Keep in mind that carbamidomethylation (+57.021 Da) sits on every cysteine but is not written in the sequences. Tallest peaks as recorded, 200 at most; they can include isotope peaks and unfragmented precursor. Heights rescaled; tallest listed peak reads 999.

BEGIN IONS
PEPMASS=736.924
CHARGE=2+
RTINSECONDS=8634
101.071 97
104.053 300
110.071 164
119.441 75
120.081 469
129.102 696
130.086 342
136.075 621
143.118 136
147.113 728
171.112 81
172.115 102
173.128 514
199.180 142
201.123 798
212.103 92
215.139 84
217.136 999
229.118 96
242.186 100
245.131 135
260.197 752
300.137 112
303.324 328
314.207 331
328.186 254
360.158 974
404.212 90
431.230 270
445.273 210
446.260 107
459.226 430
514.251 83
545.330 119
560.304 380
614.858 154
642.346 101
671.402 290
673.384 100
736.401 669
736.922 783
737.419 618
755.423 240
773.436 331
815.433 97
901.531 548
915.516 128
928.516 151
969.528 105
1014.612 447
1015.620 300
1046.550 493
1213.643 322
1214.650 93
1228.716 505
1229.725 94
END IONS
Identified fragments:
104.053  immonium M
129.102  y1-H2O
130.086  y1-NH3
143.118  VA-CO internal
147.113  y1
171.112  VA internal
201.123  ID-CO internal
217.136  a2
229.118  ID internal
242.186  y2-H2O
245.131  b2
260.197  y2
328.186  IDV internal
360.158  b3
431.230  a4
446.260  y4
459.226  b4
545.330  y5
614.858  y11++
671.402  y12++
736.922  precursor++
737.419  precursor++ isotope
755.423  y7-H2O
773.436  y7
815.433  b7
901.531  y8
928.516  b8
1014.612  y9
1015.620  y9 isotope
1213.643  b11
1214.650  b11 isotope
1228.716  y11
1229.725  y11 isotope
Leading candidate: MIDVLKDIVADIK
Certainty: almost certain, 99%
Mods: none | Neutral mass: 1471.833 Da

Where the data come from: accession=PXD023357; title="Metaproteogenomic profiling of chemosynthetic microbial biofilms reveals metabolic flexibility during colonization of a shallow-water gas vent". Proteins were digested with trypsin.